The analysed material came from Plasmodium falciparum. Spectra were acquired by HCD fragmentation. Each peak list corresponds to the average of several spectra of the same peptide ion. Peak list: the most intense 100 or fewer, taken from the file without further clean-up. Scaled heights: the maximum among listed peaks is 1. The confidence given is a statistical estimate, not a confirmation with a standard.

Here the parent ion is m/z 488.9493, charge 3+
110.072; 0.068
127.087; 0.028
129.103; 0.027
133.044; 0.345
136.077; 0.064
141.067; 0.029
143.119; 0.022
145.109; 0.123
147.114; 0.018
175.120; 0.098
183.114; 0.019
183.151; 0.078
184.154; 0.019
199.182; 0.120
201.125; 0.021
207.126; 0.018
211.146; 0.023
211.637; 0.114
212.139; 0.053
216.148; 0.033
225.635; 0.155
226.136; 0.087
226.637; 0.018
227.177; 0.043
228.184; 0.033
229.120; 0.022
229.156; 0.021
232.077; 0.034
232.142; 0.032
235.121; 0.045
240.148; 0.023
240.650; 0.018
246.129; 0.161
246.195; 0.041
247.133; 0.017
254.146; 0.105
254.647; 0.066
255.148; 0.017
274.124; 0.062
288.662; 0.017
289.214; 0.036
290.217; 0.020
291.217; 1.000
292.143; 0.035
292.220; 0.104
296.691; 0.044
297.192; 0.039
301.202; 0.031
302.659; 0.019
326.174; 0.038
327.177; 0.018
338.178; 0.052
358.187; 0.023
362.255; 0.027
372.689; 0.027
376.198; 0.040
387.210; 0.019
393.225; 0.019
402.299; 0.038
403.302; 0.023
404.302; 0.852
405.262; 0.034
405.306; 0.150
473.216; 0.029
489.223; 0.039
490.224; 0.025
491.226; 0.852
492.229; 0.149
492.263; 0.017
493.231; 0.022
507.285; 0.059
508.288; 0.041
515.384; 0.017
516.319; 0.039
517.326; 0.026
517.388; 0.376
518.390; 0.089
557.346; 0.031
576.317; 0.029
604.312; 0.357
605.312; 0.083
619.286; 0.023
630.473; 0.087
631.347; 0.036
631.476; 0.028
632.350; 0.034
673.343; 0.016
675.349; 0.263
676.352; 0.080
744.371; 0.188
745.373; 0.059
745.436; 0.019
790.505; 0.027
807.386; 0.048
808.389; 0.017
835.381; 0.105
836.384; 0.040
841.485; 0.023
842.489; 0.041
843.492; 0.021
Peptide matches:
- (itraq4)-SGSDIAC(cam)IILK(itraq4) | almost certain
Modifications: an iTRAQ 4-plex tag on the N-terminus, carbamidomethylation on C7 and an iTRAQ 4-plex tag on K11; Formula: C58[13C]6H113N15[15N]2O19S; Monoisotopic mass: 1463.8261 Da; Share of listed intensity explained: 69%
Peak identities:
291.217	y1
491.226	b4
404.302	y2
517.388	y3
604.312	b5
133.044	C(cam) immonium
675.349	b6
246.129	int(C(cam)I-CO)
405.306	y2 M+1
492.229	b4 M+1
145.109	whole tag
199.182	int(II-CO)
835.381	b7
292.220	y1 M+1
518.390	y3 M+1
630.473	y4
605.312	b5 M+1
676.352	b6 M+1
274.124	int(C(cam)I)
807.386	a7
227.177	int(II)
836.384	b7 M+1
376.198	b3
232.077	int(AC(cam))
232.142	b1
576.317	a5
473.216	b4-H2O
631.476	y4 M+1
790.505	y5
358.187	b3-H2O
229.120	int(DI)
493.231	b4 M+2
201.125	int(DI-CO)
387.210	int(C(cam)II)
247.133	int(C(cam)I-CO) M+1
808.389	a7 M+1